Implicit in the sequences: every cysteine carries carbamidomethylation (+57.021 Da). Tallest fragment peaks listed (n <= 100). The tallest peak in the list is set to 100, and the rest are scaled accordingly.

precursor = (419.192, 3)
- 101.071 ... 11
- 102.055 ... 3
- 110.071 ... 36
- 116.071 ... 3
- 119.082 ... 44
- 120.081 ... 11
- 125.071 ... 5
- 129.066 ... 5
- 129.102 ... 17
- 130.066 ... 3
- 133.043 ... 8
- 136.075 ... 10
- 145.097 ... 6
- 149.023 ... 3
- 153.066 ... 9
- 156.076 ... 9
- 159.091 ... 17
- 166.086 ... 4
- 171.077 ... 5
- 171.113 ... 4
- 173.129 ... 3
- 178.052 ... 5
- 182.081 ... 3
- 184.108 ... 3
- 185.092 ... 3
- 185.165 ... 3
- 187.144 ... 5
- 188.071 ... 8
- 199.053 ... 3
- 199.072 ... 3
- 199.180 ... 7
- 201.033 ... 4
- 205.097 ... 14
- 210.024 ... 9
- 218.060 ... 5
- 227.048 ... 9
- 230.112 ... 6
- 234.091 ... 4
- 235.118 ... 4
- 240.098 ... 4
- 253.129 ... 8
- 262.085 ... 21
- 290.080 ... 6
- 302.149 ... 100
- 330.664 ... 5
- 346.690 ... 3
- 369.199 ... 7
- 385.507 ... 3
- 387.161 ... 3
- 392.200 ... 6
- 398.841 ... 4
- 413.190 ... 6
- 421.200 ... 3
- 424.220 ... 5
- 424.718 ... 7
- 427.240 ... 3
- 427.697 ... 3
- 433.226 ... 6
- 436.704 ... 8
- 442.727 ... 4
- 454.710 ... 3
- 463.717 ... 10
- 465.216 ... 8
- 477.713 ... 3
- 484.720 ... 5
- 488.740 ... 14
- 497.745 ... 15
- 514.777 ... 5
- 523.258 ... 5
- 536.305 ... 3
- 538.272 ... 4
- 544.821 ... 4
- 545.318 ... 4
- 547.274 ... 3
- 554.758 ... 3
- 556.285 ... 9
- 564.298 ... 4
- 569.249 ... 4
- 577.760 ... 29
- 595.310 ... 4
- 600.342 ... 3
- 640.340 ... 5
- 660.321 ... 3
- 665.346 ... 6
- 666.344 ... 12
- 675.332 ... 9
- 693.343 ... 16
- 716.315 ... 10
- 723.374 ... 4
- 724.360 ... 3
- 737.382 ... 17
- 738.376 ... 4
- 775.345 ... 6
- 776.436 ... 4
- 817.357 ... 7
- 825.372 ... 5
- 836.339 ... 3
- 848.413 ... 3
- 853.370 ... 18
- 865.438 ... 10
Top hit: TCEQAARHPW (near certain, 99%)
Modifications: only the fixed ones | Elemental formula: C53H78N18O16S | Calculated mass: 1254.5564 Da | Backbone bonds with an ion: 9 of 9 | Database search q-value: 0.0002 | Measured neutral mass: 1254.554 Da | Residues whose order the peaks leave open: none
Fragment annotation: 101.071 imm. Q; 102.055 imm. E; 110.071 imm. H; 133.043 imm. C(cam); 159.091 imm. W; 205.097 y1; 234.091 a2; 235.118 internal-HP; 262.085 b2; 290.080 internal-CE; 302.149 y2; 385.507 y9^3+; 413.190 precursor-18^3+; 421.200 y3-18; 427.240 internal-QAAR; 433.226 y7^2+; 477.713 b8^2+; 488.740 y8-18^2+; 497.745 y8^2+; 569.249 y9-17^2+; 577.760 y9^2+; 595.310 y4; 666.344 y5; 737.382 y6; 817.357 b7; 848.413 y7-17; 865.438 y7

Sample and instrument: Biological source: Homo sapiens. Sample conditions: material: prefrontal cortex, sarkosyl-insoluble filament extract; clinical group: FTLD-TDP type C; extract: sarkosyl-insoluble, chymotrypsin digest; fraction: 2. The digestion used chymotrypsin. These are HCD spectra acquired on Q Exactive Plus.